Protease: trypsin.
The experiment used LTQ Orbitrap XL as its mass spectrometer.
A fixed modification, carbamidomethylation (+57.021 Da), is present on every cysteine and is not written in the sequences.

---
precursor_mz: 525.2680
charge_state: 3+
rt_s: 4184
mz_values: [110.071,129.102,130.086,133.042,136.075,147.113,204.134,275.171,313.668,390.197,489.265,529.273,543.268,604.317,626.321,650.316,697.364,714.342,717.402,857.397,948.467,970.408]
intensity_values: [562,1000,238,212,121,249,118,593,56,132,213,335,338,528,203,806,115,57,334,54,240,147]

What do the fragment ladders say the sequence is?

For the precursor at m/z 525.2680 in charge state 3+, the neutral mass is 1572.782 Da.

y series (read from the C-terminus; start 19.018, water plus a proton):
y1 147.113: +128.095 = K
y2 204.134: +57.021 = G
y3 275.171: +71.037 = A
y4 390.197: +115.026 = D
y5 489.265: +99.068 = V
y6 626.321: +137.056 = H
y7 697.364: +71.043 = A
y8 857.397: +160.033 = C(+57.02)
The gap from the last y ion to the whole peptide (MH+) is 716.39, which corresponds to an unresolved gap

Beginning at a proton (1.007), read the b ions from the N-terminus:
b? 604.317: +603.310 = an unresolved gap
b? 717.402: +113.085 = L/I
b? 948.467: +231.065 = a mass that would fit A + C(+57.02)

Sequence with mass gaps: <gap 603.310>LCAHVDAGK. L is written for L/I.

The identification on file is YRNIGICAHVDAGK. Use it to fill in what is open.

603.310 = YRNIG (calculated 603.313)
The whole peptide comes to 1572.783 Da, against 1572.782 measured.

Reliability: near certain, 99%
Labelled peaks: 110.07: imm H; 129.10: y1-H2O; 130.09: y1-NH3; 133.04: imm C(cam); 136.08: imm Y; 147.11: y1; 204.13: y2; 275.17: y3; 313.67: y6++; 390.20: y4; 489.27: y5; 543.27: b9++; 604.32: b5; 626.32: y6; 650.32: b11++; 697.36: y7; 714.34: b13++; 717.40: b6; 857.40: y8; 948.47: b8